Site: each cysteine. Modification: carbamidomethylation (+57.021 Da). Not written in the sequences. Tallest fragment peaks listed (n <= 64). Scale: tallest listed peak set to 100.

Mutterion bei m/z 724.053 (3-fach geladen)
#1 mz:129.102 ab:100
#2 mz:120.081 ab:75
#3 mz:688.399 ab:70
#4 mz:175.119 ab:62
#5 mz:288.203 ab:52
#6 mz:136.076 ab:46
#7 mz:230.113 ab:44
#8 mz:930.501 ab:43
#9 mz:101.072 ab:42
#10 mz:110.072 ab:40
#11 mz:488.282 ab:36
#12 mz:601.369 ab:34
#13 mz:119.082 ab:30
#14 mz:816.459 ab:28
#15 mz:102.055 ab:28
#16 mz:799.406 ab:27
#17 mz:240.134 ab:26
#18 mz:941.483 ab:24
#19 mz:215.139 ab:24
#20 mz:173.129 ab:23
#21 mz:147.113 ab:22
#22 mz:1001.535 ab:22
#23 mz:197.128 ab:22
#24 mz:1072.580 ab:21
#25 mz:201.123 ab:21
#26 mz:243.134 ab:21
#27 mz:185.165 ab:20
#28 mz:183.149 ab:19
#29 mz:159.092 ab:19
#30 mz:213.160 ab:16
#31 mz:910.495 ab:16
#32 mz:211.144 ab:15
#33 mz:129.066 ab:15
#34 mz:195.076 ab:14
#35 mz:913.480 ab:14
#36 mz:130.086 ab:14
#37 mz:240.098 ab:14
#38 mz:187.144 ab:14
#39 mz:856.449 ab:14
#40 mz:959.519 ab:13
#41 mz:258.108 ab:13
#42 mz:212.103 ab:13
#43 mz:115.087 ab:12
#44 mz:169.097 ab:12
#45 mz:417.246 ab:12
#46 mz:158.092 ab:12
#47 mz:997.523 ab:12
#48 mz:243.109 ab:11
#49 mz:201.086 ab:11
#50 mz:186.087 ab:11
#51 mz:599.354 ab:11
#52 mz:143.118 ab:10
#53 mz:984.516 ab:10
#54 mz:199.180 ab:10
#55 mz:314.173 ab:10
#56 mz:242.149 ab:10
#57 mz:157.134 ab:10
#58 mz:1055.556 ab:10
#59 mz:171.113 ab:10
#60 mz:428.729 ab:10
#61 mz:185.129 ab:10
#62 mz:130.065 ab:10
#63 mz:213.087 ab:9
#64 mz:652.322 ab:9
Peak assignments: 175.12 -> y1; 288.20 -> y2; 417.25 -> y3; 488.28 -> y4; 601.37 -> y5; 688.40 -> y6; 816.46 -> y7; 930.50 -> y8; 1001.54 -> y9; 1072.58 -> y10; 230.11 -> b2; 599.35 -> b5; 856.45 -> b7; 428.73 -> b7^2; 158.09 -> y1-NH3; 913.48 -> y8-NH3; 984.52 -> y9-NH3; 1055.56 -> y10-NH3; 212.10 -> b2-H2O; 213.09 -> b2-NH3; 314.17 -> internal-LEA; 101.07 -> imm(Q); 102.06 -> imm(E)
ID: TQKLQQELEAANQSLAELR - 99%
Mods: none | Calculated mass: 2169.1390 Da | Bond coverage: 13 of 18 | Source protein: GRIP1-associated protein 1 (GRIPAP1, Q4V328) | Position in protein: 278-296 | Taxon: Homo sapiens | Precursor neutral mass: 2169.137 Da

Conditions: Source species: Homo sapiens. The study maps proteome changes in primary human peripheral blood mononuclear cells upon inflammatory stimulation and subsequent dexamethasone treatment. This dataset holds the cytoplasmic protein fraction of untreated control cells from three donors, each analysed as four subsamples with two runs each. Conditions of this sample: material: peripheral blood mononuclear cells; treatment: untreated control; extract: cytoplasmic proteins; method: LC-MS/MS, Q Exactive. The protease here was trypsin. The fragmentation method was HCD.